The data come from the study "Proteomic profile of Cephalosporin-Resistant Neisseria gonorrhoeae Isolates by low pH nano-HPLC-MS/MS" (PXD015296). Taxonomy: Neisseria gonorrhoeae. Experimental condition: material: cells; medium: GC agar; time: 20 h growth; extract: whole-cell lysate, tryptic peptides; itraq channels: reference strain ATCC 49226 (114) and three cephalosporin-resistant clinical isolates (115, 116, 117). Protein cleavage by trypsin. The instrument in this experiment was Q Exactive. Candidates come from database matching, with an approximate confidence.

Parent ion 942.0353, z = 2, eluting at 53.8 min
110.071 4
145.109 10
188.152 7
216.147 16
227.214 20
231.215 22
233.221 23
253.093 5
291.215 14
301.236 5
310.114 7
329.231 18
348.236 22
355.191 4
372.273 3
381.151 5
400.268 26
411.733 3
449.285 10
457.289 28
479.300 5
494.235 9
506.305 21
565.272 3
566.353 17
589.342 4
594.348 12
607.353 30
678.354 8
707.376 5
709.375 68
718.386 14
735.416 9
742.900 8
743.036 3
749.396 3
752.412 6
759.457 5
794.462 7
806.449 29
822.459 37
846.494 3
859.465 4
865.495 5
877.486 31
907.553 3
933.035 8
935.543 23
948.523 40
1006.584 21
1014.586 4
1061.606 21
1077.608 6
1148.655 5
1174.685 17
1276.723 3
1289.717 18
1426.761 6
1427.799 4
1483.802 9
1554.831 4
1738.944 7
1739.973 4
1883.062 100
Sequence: (itraq4)-ALAGHDLLAAAQTGTGK(itraq4) 0.99
Modifications: an iTRAQ 4-plex tag on the N-terminus and an iTRAQ 4-plex tag on K17
Molecular formula: C76[13C]6H139N23[15N]2O25
Intensity explained: 82%
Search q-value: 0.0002
Precursor neutral mass: 1882.056 Da
Peaks accounted for:
110.071 4 immonium H
145.109 10 intact tag
188.152 7 a1
216.147 16 b1
227.214 20 none
231.215 22 none
233.221 23 none
253.093 5 internal HD
291.215 14 y1
301.236 5 a2
310.114 7 internal GHD
329.231 18 b2
348.236 22 y2
355.191 4 none
372.273 3 a3
381.151 5 internal AGHD
400.268 26 b3
411.733 3 none
449.285 10 y3
457.289 28 b4
479.300 5 none
494.235 9 none
506.305 21 y4
565.272 3 none
566.353 17 a5
589.342 4 y5-H2O
594.348 12 b5
607.353 30 y5
678.354 8 none
707.376 5 none
709.375 68 b6
718.386 14 y6-NH3
735.416 9 y6
742.900 8 none
743.036 3 none
749.396 3 none
752.412 6 none
759.457 5 none
794.462 7 a7
806.449 29 y7
822.459 37 b7
846.494 3 none
859.465 4 none
865.495 5 none
877.486 31 y8
907.553 3 a8
933.035 8 precursor-H2O²⁺
935.543 23 b8
948.523 40 y9
1006.584 21 b9
1014.586 4 none
1061.606 21 y10
1077.608 6 b10
1148.655 5 b11
1174.685 17 y11
1276.723 3 b12
1289.717 18 y12
1426.761 6 none
1427.799 4 none
1483.802 9 y14
1554.831 4 y15
1738.944 7 none
1739.973 4 none
1883.062 100 precursor